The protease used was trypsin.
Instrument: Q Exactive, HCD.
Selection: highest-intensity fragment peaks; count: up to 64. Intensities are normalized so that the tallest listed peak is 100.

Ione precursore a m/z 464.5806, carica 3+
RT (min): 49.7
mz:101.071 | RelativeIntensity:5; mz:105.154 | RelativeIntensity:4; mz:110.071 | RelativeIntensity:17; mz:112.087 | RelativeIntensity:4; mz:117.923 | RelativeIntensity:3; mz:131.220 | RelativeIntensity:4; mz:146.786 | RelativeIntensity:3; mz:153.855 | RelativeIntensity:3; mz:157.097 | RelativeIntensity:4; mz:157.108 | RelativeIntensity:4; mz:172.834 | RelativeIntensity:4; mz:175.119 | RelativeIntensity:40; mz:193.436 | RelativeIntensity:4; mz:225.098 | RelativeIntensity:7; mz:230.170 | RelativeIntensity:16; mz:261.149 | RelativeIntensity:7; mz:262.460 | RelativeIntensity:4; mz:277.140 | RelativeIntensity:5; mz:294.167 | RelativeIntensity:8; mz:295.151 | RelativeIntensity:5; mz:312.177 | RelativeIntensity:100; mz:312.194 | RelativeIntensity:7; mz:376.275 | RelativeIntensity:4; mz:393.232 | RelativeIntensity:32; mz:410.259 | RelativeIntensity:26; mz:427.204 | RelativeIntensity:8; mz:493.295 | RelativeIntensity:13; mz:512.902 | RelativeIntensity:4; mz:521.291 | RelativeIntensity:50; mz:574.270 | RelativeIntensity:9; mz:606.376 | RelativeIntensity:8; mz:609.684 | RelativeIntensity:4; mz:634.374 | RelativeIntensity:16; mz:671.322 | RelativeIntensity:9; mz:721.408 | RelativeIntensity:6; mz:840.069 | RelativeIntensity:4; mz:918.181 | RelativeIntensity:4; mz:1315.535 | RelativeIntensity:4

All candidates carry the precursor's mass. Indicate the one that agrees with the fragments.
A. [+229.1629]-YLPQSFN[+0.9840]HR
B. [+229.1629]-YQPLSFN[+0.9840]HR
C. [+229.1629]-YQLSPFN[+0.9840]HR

Best fit: C
b and y ions matched in the spectrum: 5 for A, 6 for B and 9 for C.

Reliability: 99%
Fragment annotation:
101.07,Q immonium
110.07,H immonium
112.09,R-NH3 immonium
157.11,y1-H2O
175.12,y1
230.17,intact tag
294.17,y2-H2O
295.15,y2-NH3
312.18,y2
393.23,b1
427.20,y3
493.30,a2
521.29,b2
574.27,y4
606.38,a3
634.37,b3
671.32,y5
721.41,b4